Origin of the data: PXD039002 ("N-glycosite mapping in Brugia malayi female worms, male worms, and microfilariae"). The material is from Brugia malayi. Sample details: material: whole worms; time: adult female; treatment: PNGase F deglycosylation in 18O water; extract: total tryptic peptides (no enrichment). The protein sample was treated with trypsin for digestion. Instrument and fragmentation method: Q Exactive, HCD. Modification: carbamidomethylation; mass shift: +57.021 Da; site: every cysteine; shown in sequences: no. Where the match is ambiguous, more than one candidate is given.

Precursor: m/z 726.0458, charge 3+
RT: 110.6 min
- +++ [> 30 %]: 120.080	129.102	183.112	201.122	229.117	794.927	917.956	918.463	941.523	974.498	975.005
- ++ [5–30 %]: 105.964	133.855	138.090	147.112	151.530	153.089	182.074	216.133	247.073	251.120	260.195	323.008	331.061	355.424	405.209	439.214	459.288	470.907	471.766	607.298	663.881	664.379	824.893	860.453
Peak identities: y1 at 147.112; y2 at 260.195; y8 at 941.523; y12 2+ at 663.881; y14 2+ at 794.927; y15 2+ at 860.453; y16 2+ at 917.956; y17 2+ at 974.498; b2 at 229.117; y1-H2O at 129.102; b4-H2O at 439.214; a2 at 201.122; SK internal at 216.133; DM internal at 247.073; F immonium at 120.080; y12 2+ 13C at 664.379; y16 2+ 13C at 918.463; y17 2+ 13C at 975.005
First choice: EVIDMFDGLSKPIQDDILK
Assignment confidence: high, 90%
Mods: none
Precursor mass error: +1.0 ppm
Matched intensity: 79%
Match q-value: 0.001
From protein: Fatty-acid and retinol-binding protein 1 (Bm10850, A0A0H5SQ19)
Location: 127-145
Organism: Brugia malayi
Neutral mass: 2175.116 Da
Order not shown by the fragments: E1-V2, F6-D7, G8-K11, P12-I17